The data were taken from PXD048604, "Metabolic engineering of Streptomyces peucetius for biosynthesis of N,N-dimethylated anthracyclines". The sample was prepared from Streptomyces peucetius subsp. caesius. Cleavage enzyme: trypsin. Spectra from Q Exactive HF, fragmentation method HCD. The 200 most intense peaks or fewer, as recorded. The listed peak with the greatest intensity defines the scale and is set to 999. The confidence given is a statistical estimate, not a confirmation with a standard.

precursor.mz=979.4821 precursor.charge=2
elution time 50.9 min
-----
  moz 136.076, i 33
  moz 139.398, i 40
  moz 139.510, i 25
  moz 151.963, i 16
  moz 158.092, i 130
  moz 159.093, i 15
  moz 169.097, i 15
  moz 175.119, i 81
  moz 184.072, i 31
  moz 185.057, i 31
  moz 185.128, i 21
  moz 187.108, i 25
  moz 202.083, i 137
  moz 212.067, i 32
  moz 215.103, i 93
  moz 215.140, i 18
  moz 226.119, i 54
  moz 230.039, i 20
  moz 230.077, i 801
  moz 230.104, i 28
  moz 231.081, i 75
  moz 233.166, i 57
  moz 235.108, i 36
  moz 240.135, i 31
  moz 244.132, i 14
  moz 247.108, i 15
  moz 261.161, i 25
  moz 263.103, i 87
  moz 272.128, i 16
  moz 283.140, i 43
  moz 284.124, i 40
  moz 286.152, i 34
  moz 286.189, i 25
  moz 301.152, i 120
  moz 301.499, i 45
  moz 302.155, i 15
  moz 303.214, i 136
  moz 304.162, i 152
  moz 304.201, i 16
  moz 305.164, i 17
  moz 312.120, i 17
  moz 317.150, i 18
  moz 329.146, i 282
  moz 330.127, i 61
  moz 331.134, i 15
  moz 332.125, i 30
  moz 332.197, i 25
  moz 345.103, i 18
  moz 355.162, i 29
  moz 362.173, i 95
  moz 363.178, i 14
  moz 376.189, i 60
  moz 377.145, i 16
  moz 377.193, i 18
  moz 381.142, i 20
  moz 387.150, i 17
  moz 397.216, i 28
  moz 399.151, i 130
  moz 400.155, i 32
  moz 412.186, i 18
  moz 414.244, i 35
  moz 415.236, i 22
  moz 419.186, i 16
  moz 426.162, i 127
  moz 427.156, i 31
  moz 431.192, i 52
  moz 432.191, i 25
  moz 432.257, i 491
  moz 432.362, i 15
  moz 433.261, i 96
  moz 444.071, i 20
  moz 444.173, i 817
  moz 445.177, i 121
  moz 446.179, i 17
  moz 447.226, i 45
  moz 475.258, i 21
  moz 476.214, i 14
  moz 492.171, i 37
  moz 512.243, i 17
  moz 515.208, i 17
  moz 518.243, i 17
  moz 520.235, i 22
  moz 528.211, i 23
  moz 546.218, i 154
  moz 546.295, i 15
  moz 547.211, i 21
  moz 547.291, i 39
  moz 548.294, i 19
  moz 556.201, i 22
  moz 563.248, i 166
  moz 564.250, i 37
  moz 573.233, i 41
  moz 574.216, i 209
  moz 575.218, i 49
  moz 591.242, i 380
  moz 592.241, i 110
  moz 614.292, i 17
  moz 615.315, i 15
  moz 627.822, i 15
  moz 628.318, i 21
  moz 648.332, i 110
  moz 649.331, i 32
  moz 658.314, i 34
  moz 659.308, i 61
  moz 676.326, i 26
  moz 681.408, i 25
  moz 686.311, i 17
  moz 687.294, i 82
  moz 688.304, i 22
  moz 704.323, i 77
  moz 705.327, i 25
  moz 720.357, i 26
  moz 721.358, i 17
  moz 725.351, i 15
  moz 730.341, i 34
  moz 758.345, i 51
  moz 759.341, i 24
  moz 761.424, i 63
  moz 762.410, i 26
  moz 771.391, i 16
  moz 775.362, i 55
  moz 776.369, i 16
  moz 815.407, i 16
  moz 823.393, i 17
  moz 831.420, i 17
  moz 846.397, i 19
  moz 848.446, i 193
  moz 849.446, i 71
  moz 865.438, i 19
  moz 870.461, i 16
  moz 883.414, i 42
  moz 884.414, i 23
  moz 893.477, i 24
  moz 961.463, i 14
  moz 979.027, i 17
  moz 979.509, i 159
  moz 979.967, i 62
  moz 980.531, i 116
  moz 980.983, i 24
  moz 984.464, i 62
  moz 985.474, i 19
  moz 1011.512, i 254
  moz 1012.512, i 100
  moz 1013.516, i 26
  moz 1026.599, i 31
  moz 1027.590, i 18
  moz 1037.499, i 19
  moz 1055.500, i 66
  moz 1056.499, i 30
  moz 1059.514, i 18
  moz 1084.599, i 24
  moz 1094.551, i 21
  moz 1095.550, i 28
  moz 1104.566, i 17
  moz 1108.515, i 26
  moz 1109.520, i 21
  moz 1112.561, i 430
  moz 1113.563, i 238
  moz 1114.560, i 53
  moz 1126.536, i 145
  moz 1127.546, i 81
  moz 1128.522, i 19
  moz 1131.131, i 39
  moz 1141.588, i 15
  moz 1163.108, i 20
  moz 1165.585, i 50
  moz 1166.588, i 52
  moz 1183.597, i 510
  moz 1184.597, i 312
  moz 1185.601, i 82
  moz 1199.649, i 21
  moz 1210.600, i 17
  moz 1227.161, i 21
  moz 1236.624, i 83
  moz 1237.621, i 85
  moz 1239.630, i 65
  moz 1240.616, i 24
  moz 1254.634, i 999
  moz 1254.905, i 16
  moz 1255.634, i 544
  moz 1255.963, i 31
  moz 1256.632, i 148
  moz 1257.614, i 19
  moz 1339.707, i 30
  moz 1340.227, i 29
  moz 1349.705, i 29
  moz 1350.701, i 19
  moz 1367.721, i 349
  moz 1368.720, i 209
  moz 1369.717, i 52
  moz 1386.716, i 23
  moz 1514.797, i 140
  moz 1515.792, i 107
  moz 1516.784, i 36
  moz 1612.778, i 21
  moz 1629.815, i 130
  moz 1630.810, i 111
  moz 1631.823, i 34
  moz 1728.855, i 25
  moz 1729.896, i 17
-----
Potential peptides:
#1 [Carbamidomethyl]-GDVDFIAATYSITDERK, 60%
#2 GD[Carbamidomethyl]VDFIAATYSITDERK, 10%
Marked peaks (top candidate):
ion	m/z
y11	1254.634
b4	444.173
b2	230.077
y11 iso1	1255.634
y10	1183.597
y3	432.257
y9	1112.561
b5	591.242
y12	1367.721
y10 iso1	1184.597
b3	329.146
y8	1011.512
y9 iso1	1113.563
y12 iso1	1368.720
y7	848.446
a5	563.248
y11 iso2	1256.632
y13	1514.797
a2	202.083
y2	303.214
y14	1629.815
b4-18	426.162
b4 iso1	445.177
a3	301.152
y14 iso1	1630.810
b5 iso1	592.241
y5	648.332
y13 iso1	1515.792
y8 iso1	1012.512
y3 iso1	433.261
internal VDF	362.173
internal DV	215.103
internal DF	263.103
y11-18 iso1	1237.621
y11-18	1236.624
y10 iso2	1185.601
b6	704.323
b2 iso1	231.081
y7 iso1	849.446
internal DFI	376.189
internal FI-28	233.166
b7	775.362
internal AAT-18	226.119
y9 iso2	1114.560
y10-18 iso1	1166.588
y12 iso2	1369.717
y10-18	1165.585
internal DFIA	447.226
b5-18	573.233
a5 iso1	564.250
y13 iso2	1516.784
internal DF-28	235.108
y3-18	414.244
y14 iso2	1631.823
internal ER	286.152
Imm-Y	136.076
y5 iso1	649.331
b2-18	212.067
y12-18	1349.705
y9-18 iso1	1095.550
y8 iso2	1013.516
y2-17	286.189
internal FI	261.161
internal FIA	332.197
b6 iso1	705.327
internal DV-28	187.108
internal IA	185.128
y9-18	1094.551
y14-17	1612.778
internal VDFI	475.258
y11(2+) iso1	628.318
b8	846.397
y12-18 iso1	1350.701
internal IT	215.140
internal DFI iso1	377.193
b4 iso2	446.179
y7-17	831.420
b6-18	686.311
b7 iso1	776.369
y14(2+)	815.407
a3 iso1	302.155
y11(2+)	627.822
internal AAT	244.132
internal VDF iso1	363.178